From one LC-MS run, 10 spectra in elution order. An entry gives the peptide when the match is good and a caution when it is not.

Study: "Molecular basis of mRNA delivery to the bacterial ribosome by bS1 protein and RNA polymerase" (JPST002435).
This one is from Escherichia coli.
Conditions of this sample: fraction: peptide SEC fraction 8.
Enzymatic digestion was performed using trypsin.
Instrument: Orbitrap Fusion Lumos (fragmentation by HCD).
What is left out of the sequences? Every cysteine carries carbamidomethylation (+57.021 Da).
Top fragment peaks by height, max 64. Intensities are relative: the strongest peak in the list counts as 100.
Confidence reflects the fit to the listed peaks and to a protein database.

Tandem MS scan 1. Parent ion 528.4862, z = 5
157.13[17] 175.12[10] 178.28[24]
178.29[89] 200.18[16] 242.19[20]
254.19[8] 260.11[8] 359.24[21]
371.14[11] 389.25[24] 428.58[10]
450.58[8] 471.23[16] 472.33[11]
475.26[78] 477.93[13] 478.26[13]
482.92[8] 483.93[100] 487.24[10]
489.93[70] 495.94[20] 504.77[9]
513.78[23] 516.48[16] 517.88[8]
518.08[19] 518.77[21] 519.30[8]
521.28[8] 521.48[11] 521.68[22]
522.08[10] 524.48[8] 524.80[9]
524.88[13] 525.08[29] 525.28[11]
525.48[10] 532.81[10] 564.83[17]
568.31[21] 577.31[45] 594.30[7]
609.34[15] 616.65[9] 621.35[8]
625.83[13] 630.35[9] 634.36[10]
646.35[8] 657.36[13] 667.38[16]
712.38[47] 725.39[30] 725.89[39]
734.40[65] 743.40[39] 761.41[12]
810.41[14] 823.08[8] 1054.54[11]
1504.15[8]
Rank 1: QMQVGGKDPLVPEENDKTTVIALR
Assignment confidence: 0.90
Mods: none
Theoretical neutral mass: 2637.3796 Da
Species: Escherichia coli
Interpreted peaks: 175.12 y1, 359.24 y3, 472.33 y4, 630.35 y11^2+, 743.40 y13^2+, 495.94 y13^3+, 260.11 b2, 487.24 b4, 471.23 b9^2+, 1054.54 b10, 577.31 b11^2+, 625.83 b12^2+, 621.35 y11-H2O^2+, 734.40 y13-H2O^2+, 371.14 b3-NH3, 518.77 b10-H2O^2+, 568.31 b11-H2O^2+, 524.88 precursor-H2O^5+, 525.08 precursor-NH3^5+, 525.28 precursor-NH3^5+ 13C, 525.48 precursor-NH3^5+ 13C2

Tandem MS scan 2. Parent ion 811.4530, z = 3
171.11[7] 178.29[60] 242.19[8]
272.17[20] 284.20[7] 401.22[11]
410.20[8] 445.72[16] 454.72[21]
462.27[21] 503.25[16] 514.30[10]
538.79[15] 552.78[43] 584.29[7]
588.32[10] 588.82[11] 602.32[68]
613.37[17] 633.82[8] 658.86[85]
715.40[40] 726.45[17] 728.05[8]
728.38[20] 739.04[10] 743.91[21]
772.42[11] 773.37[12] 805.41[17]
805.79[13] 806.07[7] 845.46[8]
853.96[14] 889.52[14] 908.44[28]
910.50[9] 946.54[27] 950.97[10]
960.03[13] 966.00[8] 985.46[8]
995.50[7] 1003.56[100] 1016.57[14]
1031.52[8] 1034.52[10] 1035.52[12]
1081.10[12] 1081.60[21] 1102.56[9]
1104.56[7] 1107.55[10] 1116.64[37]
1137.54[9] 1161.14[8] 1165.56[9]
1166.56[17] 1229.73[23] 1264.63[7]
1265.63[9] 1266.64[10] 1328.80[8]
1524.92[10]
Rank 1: RDLNNHSAPVVLLGGYIVLEPR
Assignment confidence: 0.99
Mods: none
Theoretical neutral mass: 2431.3336 Da
Species: Escherichia coli
Interpreted peaks: 272.17 y2, 401.22 y3, 514.30 y4, 613.37 y5, 726.45 y6, 889.52 y7, 946.54 y8, 1003.56 y9, 1116.64 y10, 1229.73 y11, 1328.80 y12, 1524.92 y14, 908.44 b8, 454.72 b8^2+, 503.25 b9^2+, 1104.56 b10, 552.78 b10^2+, 602.32 b11^2+, 658.86 b12^2+, 715.40 b13^2+, 743.91 b14^2+, 772.42 b15^2+, 853.96 b16^2+, 910.50 b17^2+, 960.03 b18^2+, 1016.57 b19^2+, 1081.10 b20^2+, 410.20 b7-H2O^2+, 445.72 b8-H2O^2+, 805.79 precursor-NH3^3+, 171.11 internal-LG, 284.20 internal-LLG, 1081.60 b20^2+ 13C
Likely also present: EHLGLCQASAVVMTQDDLPFAK/3 at m/z 810.73, with 462.27 y4, 805.41 y7, 1034.52 y9, 1165.56 y10, 1166.56 b11, 1264.63 y11, 1265.63 b12

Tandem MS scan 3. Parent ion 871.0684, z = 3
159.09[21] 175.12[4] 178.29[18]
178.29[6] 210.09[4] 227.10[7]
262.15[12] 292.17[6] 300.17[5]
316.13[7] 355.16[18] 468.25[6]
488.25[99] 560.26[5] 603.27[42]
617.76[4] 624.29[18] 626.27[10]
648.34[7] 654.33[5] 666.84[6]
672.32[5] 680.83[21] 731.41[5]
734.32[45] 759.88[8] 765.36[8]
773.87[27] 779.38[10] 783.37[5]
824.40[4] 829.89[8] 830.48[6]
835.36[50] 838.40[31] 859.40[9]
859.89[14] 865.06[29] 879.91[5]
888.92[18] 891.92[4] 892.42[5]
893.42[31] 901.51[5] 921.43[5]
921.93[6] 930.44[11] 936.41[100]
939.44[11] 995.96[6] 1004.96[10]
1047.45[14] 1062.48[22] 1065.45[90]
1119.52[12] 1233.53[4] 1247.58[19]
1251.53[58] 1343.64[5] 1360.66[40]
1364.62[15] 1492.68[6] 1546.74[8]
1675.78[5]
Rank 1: YKGLGEMNPEQLWETTMDPESR
Assignment confidence: 0.99
Mods: none
Theoretical neutral mass: 2610.1730 Da
Species: Escherichia coli
Interpreted peaks: 175.12 y1, 262.15 y2, 488.25 y4, 603.27 y5, 734.32 y6, 835.36 y7, 936.41 y8, 1065.45 y9, 1251.53 y10, 626.27 y10^2+, 1364.62 y11, 1492.68 y12, 859.89 y14^2+, 292.17 b2, 648.34 b6, 779.38 b7, 893.42 b8, 1119.52 b10, 560.26 b10^2+, 1247.58 b11, 624.29 b11^2+, 1360.66 b12, 680.83 b12^2+, 1546.74 b13, 773.87 b13^2+, 1675.78 b14, 838.40 b14^2+, 888.92 b15^2+, 939.44 b16^2+, 1004.96 b17^2+, 1062.48 b18^2+, 1047.45 y9-H2O, 1233.53 y10-H2O, 617.76 y10-NH3^2+, 1343.64 b12-NH3, 672.32 b12-NH3^2+, 765.36 b13-NH3^2+, 829.89 b14-NH3^2+, 879.91 b15-H2O^2+, 930.44 b16-H2O^2+, 995.96 b17-H2O^2+, 865.06 precursor-H2O^3+, 227.10 internal-PE, 300.17 internal-LW, 316.13 internal-WE, 355.16 internal-PEQ, 468.25 internal-PEQL, 654.33 internal-PEQLW, 783.37 internal-PEQLWE, 159.09 imm W

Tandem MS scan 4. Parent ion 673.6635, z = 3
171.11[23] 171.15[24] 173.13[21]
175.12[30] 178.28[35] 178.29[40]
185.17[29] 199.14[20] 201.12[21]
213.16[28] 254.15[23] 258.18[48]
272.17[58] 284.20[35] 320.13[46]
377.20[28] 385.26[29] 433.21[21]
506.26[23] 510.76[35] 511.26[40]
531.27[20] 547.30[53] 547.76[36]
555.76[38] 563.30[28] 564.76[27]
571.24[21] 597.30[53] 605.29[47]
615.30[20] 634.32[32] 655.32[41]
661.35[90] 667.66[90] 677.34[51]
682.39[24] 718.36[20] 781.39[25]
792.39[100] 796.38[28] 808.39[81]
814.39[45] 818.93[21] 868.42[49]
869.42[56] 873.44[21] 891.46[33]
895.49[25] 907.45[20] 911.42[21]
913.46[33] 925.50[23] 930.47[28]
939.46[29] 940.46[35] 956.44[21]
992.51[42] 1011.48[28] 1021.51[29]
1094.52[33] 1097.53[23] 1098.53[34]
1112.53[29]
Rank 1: VVGDHMGM(+15.99)LATVMNGLAMR
Assignment confidence: 0.50
Competing matches: VVGDHM(+15.99)GMLATVMNGLAMR, 0.30; VVGDHMGMLATVM(+15.99)NGLAMR, 0.15
Species: Escherichia coli
Interpreted peaks under the best match: 175.12 y1, 377.20 y3, 547.30 y5, 661.35 y6, 792.39 y7, 891.46 y8, 992.51 y9, 199.14 b2, 956.44 b9, 564.76 b11^2+, 555.76 b11-H2O^2+, 605.29 b12-H2O^2+, 171.15 a2, 667.66 precursor-H2O^3+, 433.21 internal-M(+15.99)LAT

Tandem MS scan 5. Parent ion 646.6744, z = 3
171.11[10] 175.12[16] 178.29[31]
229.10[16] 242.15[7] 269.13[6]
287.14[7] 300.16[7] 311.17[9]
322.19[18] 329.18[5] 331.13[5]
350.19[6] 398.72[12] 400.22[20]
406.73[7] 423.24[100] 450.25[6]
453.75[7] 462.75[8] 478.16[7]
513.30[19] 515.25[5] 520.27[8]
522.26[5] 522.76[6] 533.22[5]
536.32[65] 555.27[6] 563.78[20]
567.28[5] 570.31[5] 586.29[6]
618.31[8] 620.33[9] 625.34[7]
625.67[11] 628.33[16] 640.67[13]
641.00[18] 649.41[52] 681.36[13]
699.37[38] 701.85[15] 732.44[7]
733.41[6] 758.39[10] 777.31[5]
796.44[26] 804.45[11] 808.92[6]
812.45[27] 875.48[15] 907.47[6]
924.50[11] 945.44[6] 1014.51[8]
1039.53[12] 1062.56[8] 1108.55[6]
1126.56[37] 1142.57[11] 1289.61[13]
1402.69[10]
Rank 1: IGASAIDALSDQM(+15.99)LITFR
Assignment confidence: 0.99
Mods: oxidation on M13
Theoretical neutral mass: 1936.9928 Da
Species: Escherichia coli
Interpreted peaks: 175.12 y1, 322.19 y2, 423.24 y3, 536.32 y4, 649.41 y5, 796.44 y6, 398.72 y6^2+, 924.50 y7, 462.75 y7^2+, 1039.53 y8, 520.27 y8^2+, 1126.56 y9, 563.78 y9^2+, 620.33 y10^2+, 171.11 b2, 242.15 b3, 329.18 b4, 400.22 b5, 513.30 b6, 628.33 b7, 699.37 b8, 812.45 b9, 1014.51 b11, 1142.57 b12, 1289.61 b13, 1402.69 b14, 732.44 y6-CH4SO, 907.47 y7-NH3, 453.75 y7-H2O^2+, 1062.56 y9-CH4SO, 1108.55 y9-H2O, 555.27 y9-NH3^2+, 311.17 b4-H2O, 681.36 b8-H2O, 625.34 precursor-CH4SO^3+, 640.67 precursor-H2O^3+, 641.00 precursor-NH3^3+, 287.14 internal-GASA, 300.16 internal-AID, 331.13 internal-SDQ, 478.16 internal-SDQM(+15.99), 625.67 precursor-CH4SO^3+ 13C

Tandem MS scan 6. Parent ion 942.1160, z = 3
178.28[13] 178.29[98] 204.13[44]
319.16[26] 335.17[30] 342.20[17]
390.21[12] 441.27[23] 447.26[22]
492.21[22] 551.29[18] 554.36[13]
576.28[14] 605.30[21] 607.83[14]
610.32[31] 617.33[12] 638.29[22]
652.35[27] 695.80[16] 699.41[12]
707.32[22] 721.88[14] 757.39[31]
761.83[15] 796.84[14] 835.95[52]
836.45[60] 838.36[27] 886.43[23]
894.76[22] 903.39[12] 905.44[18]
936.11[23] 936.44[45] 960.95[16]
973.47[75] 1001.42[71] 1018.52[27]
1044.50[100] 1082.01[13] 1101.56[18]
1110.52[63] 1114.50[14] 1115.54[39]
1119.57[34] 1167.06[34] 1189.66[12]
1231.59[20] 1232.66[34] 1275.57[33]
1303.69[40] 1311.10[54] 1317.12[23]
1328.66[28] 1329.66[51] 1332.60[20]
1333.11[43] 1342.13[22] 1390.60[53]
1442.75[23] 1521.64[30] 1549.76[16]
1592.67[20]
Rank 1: AAGYELGKDITLAMDCAASEFYKDGK
Assignment confidence: 0.99
Mods: only the fixed ones
Theoretical neutral mass: 2823.3095 Da
Species: Escherichia coli
Interpreted peaks: 204.13 y2, 319.16 y3, 447.26 y4, 610.32 y5, 757.39 y6, 886.43 y7, 973.47 y8, 1044.50 y9, 1115.54 y10, 1275.57 y11, 638.29 y11^2+, 1390.60 y12, 695.80 y12^2+, 1521.64 y13, 1592.67 y14, 796.84 y14^2+, 1082.01 y19^2+, 1110.52 y20^2+, 1167.06 y21^2+, 1231.59 y22^2+, 894.76 y24^3+, 492.21 b5, 605.30 b6, 905.44 b9, 1018.52 b10, 1119.57 b11, 1232.66 b12, 1303.69 b13, 652.35 b13^2+, 1549.76 b15, 1311.10 b24^2+, 1333.11 y24-NH3^2+, 1101.56 b11-H2O, 551.29 b11-H2O^2+, 607.83 b12-H2O^2+, 960.95 b19-H2O^2+, 936.11 precursor-H2O^3+, 936.44 precursor-NH3^3+

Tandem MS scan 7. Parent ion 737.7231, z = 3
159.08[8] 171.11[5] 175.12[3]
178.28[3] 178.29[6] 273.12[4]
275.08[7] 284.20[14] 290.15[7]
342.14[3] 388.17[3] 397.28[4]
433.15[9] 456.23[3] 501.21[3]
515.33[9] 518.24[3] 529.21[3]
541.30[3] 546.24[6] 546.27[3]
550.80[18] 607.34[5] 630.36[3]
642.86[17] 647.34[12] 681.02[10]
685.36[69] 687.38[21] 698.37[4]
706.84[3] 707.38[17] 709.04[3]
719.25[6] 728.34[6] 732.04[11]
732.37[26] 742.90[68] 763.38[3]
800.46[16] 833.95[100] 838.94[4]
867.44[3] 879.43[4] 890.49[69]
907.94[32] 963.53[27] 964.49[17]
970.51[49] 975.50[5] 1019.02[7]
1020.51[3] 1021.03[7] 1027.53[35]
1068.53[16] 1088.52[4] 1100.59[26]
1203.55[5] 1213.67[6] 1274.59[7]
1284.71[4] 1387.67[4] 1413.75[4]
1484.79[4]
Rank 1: GILLGEQLLADGTTMDWHLK
Assignment confidence: 0.90
Mods: none
Theoretical neutral mass: 2210.1405 Da
Species: Escherichia coli
Interpreted peaks: 1088.52 y9, 1203.55 y10, 1274.59 y11, 1387.67 y12, 879.43 y15^2+, 907.94 y16^2+, 964.49 y17^2+, 1021.03 y18^2+, 681.02 y18^3+, 171.11 b2, 284.20 b3, 397.28 b4, 732.04 precursor-NH3^3+, 732.37 precursor-NH3^3+ 13C

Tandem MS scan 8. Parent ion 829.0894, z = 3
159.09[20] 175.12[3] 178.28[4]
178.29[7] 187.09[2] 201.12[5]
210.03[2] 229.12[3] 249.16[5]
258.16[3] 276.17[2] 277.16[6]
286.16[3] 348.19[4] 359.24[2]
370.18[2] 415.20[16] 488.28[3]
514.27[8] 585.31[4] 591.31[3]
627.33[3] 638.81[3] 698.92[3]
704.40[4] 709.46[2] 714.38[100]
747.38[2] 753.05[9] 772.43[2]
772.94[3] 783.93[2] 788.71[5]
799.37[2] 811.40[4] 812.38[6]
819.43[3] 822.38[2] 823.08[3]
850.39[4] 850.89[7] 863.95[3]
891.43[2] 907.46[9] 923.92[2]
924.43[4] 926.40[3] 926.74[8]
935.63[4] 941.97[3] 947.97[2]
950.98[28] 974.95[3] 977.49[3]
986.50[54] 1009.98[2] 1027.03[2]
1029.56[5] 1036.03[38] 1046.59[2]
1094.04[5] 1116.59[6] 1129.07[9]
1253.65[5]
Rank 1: DLWVASSCSLLHSPIDLSVETR
Assignment confidence: 0.99
Mods: only the fixed ones
Theoretical neutral mass: 2484.2319 Da
Species: Escherichia coli
Interpreted peaks: 175.12 y1, 276.17 y2, 591.31 y5, 704.40 y6, 819.43 y7, 1029.56 y9, 1116.59 y10, 1253.65 y11, 627.33 y11^2+, 783.93 y14^2+, 863.95 y15^2+, 907.46 y16^2+, 950.98 y17^2+, 986.50 y18^2+, 1036.03 y19^2+, 1129.07 y20^2+, 753.05 y20^3+, 229.12 b2, 415.20 b3, 514.27 b4, 585.31 b5, 891.43 b16^2+, 947.97 b17^2+, 941.97 y17-H2O^2+, 977.49 y18-H2O^2+, 1027.03 y19-H2O^2+, 201.12 a2, 823.08 precursor-H2O^3+, 258.16 internal-WV-CO, 286.16 internal-WV, 159.09 imm W

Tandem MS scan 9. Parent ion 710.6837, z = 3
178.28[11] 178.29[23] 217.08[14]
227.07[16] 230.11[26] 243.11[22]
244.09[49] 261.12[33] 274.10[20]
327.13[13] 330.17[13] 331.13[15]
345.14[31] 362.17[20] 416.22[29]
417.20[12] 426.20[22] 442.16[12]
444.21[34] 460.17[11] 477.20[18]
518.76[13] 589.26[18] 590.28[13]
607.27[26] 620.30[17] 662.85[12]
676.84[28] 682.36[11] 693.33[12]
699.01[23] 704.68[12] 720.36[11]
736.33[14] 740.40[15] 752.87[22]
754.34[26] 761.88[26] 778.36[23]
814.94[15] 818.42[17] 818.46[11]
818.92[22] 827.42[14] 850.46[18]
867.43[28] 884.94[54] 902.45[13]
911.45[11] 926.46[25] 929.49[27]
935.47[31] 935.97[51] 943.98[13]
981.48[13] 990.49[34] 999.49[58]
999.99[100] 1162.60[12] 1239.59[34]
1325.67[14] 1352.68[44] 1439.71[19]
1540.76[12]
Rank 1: SGEGLYFIDKELSTLDTQN
Assignment confidence: 0.99
Mods: none
Theoretical neutral mass: 2129.0164 Da
Species: Escherichia coli
Interpreted peaks: 261.12 y2, 362.17 y3, 477.20 y4, 590.28 y5, 778.36 y7, 274.10 b3, 331.13 b4, 444.21 b5, 607.27 b6, 754.34 b7, 867.43 b8, 1239.59 b11, 620.30 b11^2+, 1352.68 b12, 676.84 b12^2+, 1439.71 b13, 720.36 b13^2+, 1540.76 b14, 827.42 b15^2+, 884.94 b16^2+, 935.47 b17^2+, 999.49 b18^2+, 243.11 y2-H2O, 244.09 y2-NH3, 345.14 y3-NH3, 460.17 y4-NH3, 426.20 b5-H2O, 589.26 b6-H2O, 736.33 b7-H2O, 761.88 b14-H2O^2+, 818.42 b15-H2O^2+, 926.46 b17-H2O^2+, 990.49 b18-H2O^2+, 416.22 a5, 704.68 precursor-H2O^3+, 217.08 internal-DT, 230.11 internal-TQ, 330.17 internal-ELS, 417.20 internal-STLD, 818.92 b15-H2O^2+ 13C, 935.97 b17^2+ 13C, 999.99 b18^2+ 13C

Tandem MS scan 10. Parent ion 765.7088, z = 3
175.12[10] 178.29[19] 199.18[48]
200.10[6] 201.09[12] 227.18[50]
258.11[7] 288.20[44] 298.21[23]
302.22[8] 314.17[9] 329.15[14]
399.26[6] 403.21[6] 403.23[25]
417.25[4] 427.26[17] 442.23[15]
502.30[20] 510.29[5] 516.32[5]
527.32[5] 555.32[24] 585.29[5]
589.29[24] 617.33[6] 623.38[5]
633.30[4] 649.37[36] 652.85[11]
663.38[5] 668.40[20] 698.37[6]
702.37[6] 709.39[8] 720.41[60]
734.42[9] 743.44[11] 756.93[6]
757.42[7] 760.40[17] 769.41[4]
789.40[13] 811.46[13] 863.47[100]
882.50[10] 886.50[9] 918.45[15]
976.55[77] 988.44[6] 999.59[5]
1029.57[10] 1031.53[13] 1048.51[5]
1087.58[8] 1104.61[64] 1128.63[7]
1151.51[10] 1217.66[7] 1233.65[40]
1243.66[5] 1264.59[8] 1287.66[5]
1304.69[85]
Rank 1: AQSPAGFAEEYIIESIWNNR
Assignment confidence: 0.90
Mods: none
Theoretical neutral mass: 2294.0968 Da
Species: Escherichia coli
Interpreted peaks: 175.12 y1, 403.21 y3, 589.29 y4, 702.37 y5, 789.40 y6, 918.45 y7, 1031.53 y8, 1048.51 y18^2+, 200.10 b2, 988.44 b10, 1151.51 b11, 1264.59 b12